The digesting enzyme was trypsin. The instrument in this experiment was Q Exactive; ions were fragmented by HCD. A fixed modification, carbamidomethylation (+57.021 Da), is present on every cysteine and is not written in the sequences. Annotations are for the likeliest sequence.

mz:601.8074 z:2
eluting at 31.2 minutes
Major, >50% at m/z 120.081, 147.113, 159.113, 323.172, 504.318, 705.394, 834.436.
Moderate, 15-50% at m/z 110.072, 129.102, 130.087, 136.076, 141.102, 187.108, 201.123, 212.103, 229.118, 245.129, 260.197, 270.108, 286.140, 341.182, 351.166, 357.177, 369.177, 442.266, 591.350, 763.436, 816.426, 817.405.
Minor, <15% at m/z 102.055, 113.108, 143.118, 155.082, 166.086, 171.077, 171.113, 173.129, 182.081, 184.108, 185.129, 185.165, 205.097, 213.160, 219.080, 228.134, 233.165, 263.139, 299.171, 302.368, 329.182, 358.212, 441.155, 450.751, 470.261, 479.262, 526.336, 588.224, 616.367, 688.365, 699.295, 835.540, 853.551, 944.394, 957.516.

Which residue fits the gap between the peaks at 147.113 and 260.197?
The difference is 113.084, which corresponds to leucine or isoleucine (L/I), residue mass 113.084.

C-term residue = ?
Lysine (K).

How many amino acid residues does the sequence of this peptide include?
Length: 11 residues.

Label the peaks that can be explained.
y1 147.113
y2 260.197
y4 504.318
y5 591.350
y6 705.394
y7 834.436
b3 270.108
b4 369.177
b7 699.295
y1-H2O 129.102
y1-NH3 130.087
y6-NH3 688.365
y7-H2O 816.426
y7-NH3 817.405
b4-H2O 351.166
a2 155.082
a4 341.182
int SV-CO 159.113
int SV 187.108
int VE-CO 201.123
int VE 229.118
int PF 245.129
int PFI 358.212
immonium E 102.055
immonium F 120.081

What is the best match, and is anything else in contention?
(-17.03)-QASVENSPFIK - 99%

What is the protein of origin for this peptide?
Thiol:disulfide interchange protein DsbD (dsbD_2, A0A378K5L8), residues 322 to 332.

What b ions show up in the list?
b3, b4 and b7.